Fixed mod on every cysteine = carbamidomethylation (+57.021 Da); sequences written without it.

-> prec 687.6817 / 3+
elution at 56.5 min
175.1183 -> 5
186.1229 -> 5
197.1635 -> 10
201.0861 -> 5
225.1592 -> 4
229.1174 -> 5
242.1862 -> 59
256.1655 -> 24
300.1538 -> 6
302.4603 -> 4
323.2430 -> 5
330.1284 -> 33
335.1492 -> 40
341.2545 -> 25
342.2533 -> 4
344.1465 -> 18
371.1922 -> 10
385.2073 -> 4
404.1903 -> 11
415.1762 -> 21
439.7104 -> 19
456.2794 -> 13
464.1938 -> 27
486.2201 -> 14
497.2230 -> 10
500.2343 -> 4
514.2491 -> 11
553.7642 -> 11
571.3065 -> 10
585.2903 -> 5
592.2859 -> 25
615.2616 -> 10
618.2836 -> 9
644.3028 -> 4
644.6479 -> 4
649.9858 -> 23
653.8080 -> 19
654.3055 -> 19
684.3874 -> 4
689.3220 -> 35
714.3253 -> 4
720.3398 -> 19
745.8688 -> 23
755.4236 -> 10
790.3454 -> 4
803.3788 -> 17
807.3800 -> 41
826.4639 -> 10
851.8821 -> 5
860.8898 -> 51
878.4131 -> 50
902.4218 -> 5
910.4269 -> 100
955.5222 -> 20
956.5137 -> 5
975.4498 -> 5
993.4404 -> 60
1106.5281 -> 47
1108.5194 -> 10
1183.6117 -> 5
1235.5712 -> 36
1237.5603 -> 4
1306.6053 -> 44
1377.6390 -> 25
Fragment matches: 175.1183 = y(1) +R; 335.1492 = y(2) +C; 464.1938 = y(3) +E; 592.2859 = y(4) +K; 720.3398 = y(5) +Q; 807.3800 = y(6) +S; 404.1903 = y(6)(2+); 878.4131 = y(7) +A; 439.7104 = y(7)(2+); 993.4404 = y(8) +D; 497.2230 = y(8)(2+); 1106.5281 = y(9) +L; 553.7642 = y(9)(2+); 1235.5712 = y(10) +E; 618.2836 = y(10)(2+); 1306.6053 = y(11) +A; 653.8080 = y(11)(2+); 1377.6390 = y(12) +A; 689.3220 = y(12)(2+); 745.8688 = y(13)(2+) +L; 803.3788 = y(14)(2+) +D; 860.8898 = y(15)(2+) +D; 910.4269 = y(16)(2+) +V; 649.9858 = y(17)(3+) +K; 242.1862 = b(2) +LK; 341.2545 = b(3) +V; 456.2794 = b(4) +D; 571.3065 = b(5) +D; 684.3874 = b(6) +L; 755.4236 = b(7) +A; 826.4639 = b(8) +A; 1183.6117 = b(11) +ELD; 790.3454 = y(6)-17; 851.8821 = y(15)-18(2+); 225.1592 = b(2)-17; 323.2430 = b(3)-18; 201.0861 = internal AE; 229.1174 = internal DL; 256.1655 = internal LAA; 300.1538 = internal DLA; 330.1284 = internal VDD; 344.1465 = internal DDL; 371.1922 = internal DLAA; 385.2073 = internal LAAE; 654.3055 = y(11)(2+) 13C
Plausible peptides: {"LKVDDLAAELDASQKECR": 0.99}
Modifications: only the fixed ones; Chemical formula: C85H145N25O32S; Calculated monoisotopic mass: 2060.0208 Da; Precursor mass error: +1.2 ppm; Backbone bonds with an ion: 17 of 17; Precursor neutral mass: 2060.023 Da; Order taken from the database: none

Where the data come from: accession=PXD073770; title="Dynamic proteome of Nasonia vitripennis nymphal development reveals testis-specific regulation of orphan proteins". Organism: Nasonia vitripennis. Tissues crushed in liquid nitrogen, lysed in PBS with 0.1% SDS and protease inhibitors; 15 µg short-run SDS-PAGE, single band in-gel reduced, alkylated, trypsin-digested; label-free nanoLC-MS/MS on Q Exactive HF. The digestion used trypsin. The measurements were made on Q Exactive HF.